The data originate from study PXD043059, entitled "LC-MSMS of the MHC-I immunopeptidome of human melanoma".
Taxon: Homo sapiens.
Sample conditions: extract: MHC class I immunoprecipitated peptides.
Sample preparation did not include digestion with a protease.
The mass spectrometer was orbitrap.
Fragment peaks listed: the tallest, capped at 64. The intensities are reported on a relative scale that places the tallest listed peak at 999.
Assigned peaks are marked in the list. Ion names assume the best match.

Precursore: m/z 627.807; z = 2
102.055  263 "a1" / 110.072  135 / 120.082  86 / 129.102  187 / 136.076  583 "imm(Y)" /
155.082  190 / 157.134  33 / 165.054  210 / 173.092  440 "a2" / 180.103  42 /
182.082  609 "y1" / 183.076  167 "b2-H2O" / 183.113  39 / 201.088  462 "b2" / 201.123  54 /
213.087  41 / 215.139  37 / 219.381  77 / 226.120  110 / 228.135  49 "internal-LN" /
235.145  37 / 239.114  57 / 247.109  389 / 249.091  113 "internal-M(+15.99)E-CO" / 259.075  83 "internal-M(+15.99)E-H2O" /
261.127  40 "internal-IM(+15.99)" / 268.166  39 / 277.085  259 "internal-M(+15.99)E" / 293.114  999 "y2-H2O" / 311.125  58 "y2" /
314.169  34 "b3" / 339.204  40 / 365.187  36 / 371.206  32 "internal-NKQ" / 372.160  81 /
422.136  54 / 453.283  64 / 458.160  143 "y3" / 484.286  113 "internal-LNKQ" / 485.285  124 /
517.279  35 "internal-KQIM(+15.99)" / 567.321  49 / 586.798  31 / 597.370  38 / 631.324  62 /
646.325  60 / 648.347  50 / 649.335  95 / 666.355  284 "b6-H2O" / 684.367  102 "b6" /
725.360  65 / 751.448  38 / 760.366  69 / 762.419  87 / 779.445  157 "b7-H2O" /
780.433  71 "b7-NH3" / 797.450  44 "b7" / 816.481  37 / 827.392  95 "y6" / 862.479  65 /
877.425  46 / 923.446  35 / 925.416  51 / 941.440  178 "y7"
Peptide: EALNKQIM(+15.99)EY
Confidence: 0.99
Close rivals: none
Molecular formula: C54H87N13O19S
Share of listed intensity explained: 64%
Bonds covered: 7 of 9
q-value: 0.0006
Taxon: Homo sapiens
Precursor neutral mass: 1253.599 Da
Residues the ladder does not order: E1-A2, K5-Q6